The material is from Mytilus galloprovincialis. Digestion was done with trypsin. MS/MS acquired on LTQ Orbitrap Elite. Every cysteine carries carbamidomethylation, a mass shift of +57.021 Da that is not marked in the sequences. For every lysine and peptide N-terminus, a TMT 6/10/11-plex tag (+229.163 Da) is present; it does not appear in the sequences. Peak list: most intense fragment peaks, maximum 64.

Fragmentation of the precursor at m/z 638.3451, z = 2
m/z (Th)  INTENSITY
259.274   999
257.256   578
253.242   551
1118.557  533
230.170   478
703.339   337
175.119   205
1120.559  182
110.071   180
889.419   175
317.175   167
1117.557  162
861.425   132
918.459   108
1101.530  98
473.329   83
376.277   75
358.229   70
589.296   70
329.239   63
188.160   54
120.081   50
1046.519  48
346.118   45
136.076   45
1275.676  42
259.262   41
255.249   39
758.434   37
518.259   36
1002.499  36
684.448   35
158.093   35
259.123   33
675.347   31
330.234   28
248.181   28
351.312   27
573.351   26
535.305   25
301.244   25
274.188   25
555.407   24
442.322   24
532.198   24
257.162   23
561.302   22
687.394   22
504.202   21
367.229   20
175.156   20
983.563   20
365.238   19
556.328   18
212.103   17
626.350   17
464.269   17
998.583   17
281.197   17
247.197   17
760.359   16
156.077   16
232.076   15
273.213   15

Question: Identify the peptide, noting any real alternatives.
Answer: QCANWLVR, probability 99%

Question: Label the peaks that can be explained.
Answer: y1 (175.119), y2 (274.188), y4 (573.351), y5 (687.394), y6 (758.434), y7 (918.459), b1 (358.229), b2 (518.259), b3 (589.296), b4 (703.339), b5 (889.419), b6 (1002.499), y1-NH3 (158.093), y2-NH3 (257.162), y4-NH3 (556.328), a1 (330.234), a3 (561.302), a4 (675.347), a5 (861.425), prec (1275.676), cleaved tag (230.170)

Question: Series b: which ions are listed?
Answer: b1, b2, b3, b4, b5 and b6.